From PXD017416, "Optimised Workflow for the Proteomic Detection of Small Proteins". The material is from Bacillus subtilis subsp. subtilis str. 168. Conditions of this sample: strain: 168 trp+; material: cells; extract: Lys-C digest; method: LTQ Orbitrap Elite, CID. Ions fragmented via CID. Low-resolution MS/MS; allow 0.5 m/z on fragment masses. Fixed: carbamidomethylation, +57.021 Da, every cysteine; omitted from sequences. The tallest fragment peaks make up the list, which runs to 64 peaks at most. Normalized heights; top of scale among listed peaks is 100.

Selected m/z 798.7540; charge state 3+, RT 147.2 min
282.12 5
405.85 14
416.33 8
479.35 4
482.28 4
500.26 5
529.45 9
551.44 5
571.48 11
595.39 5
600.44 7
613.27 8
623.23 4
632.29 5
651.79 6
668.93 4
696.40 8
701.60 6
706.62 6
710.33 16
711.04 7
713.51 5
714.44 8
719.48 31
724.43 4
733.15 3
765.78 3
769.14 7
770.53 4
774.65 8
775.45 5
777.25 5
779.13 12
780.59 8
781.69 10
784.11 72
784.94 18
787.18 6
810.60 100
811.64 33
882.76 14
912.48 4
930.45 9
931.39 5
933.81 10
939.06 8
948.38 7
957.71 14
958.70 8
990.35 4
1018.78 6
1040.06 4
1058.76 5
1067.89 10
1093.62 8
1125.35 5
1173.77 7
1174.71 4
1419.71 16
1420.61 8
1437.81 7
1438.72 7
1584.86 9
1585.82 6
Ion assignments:
* 416.33 = y4
* 529.45 = y5 +I
* 600.44 = y6 +A
* 713.51 = y7 +L
* 810.60 = y8 +P
* 405.85 = y8^2
* 957.71 = y9 +F
* 479.35 = y9^2
* 1058.76 = y10 +T
* 1173.77 = y11 +D
* 733.15 = y13^2 +YQ
* 500.26 = b5
* 613.27 = b6 +L
* 714.44 = b7 +T
* 930.45 = b9 +SE
* 1093.62 = b10 +Y
* 668.93 = b12^2 +QD
* 1437.81 = b13 +T
* 719.48 = b13^2
* 1584.86 = b14 +F
* 933.81 = b17^2 +PLA
* 1018.78 = b19^2 +IG
* 882.76 = y16-18^2
* 939.06 = y17-18^2
* 282.12 = b3-18
* 482.28 = b5-18
* 595.39 = b6-18
* 696.40 = b7-18
* 912.48 = b9-18
* 1419.71 = b13-18
* 710.33 = b13-18^2
* 784.11 = b14-18^2
* 1067.89 = y20-18^2 or b20^2
* 811.64 = y8 13C
* 931.39 = b9 13C
* 958.70 = y9 13C
* 1174.71 = y11 13C
* 1420.61 = b13-18 13C
* 1438.72 = b13 13C
* 1585.82 = b14 13C
Candidate sequences:
- ELGAELTSEYQDTFPLAIGVLK (prob. 0.99)
PTMs: none
Formula: C109H172N24O36
Monoisotopic mass: 2393.2366 Da
Precursor mass error: +1.5 ppm
Cleavages seen: 14 of 21
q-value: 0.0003
Protein: Hypoxanthine-guanine phosphoribosyltransferase (hprT, P37472)
Location: 22-43
Species: Bacillus subtilis
Observed mass: 2393.240 Da